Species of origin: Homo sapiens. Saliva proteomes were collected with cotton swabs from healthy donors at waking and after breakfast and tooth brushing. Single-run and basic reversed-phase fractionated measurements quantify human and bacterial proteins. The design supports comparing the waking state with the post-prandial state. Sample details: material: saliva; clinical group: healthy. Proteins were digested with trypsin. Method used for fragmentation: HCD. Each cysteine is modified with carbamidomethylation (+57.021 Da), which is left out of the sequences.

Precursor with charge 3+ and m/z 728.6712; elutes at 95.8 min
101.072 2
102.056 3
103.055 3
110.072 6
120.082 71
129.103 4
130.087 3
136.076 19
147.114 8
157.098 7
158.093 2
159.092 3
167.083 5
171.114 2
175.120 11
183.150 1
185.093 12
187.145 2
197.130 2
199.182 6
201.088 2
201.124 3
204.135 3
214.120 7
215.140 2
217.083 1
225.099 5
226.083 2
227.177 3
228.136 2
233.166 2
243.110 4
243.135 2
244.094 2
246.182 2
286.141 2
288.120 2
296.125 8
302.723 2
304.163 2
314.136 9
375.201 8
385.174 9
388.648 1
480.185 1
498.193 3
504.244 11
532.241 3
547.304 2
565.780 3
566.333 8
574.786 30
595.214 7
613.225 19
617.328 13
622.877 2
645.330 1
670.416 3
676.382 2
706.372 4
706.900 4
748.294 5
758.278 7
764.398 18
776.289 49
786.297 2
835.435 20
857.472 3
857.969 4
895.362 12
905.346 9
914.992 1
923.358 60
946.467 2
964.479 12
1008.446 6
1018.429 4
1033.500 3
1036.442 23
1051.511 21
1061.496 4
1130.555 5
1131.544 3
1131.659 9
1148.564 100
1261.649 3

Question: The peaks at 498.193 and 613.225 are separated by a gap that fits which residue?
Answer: The match is aspartate (D): gap 115.032, residue mass 115.027.

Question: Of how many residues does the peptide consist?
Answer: 19 residues.

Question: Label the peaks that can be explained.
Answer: 175.12 y1 | 304.16 y2 | 375.20 y3 | 504.24 y4 | 617.33 y5 | 764.40 y6 | 835.44 y7 | 964.48 y8 | 1051.51 y9 | 1148.56 y10 | 574.79 y10++ | 1261.65 y11 | 225.10 b2 | 498.19 b5 | 613.23 b6 | 776.29 b7 | 388.65 b7++ | 923.36 b8 | 1036.44 b9 | 158.09 y1-NH3 | 946.47 y8-H2O | 1033.50 y9-H2O | 1130.56 y10-H2O | 1131.54 y10-NH3 | 565.78 y10-H2O++ | 480.19 b5-H2O | 595.21 b6-H2O | 758.28 b7-H2O | 905.35 b8-H2O | 1018.43 b9-H2O | 748.29 a7 | 895.36 a8 | 1008.45 a9 | 157.10 PS-CO internal | 167.08 PS-H2O internal | 185.09 PS internal | 201.09 Q[Deamidated]A internal | 215.14 LE-CO internal | 217.08 SQ[Deamidated] internal | 243.14 LE internal | 288.12 SQ[Deamidated]A internal | 296.13 PSQ[Deamidated]-H2O internal | 314.14 PSQ[Deamidated] internal | 385.17 PSQ[Deamidated]A internal | 532.24 PSQ[Deamidated]AF internal | 645.33 PSQ[Deamidated]AFL internal | 102.06 Imm-E | 110.07 Imm-H | 120.08 Imm-F | 136.08 Imm-Y

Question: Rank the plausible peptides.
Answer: HSASDDYFIPSQ[Deamidated]AFLEAER
Conf.: confident
Other candidates: none

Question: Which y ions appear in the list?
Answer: y1, y2, y3, y4, y5, y6, y7, y8, y9, y10 and y11.

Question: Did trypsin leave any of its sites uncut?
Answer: There are none.

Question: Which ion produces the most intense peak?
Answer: The peak at m/z 1148.564 is y10: the last 10 residues (PSQAFLEAER), charge 1+.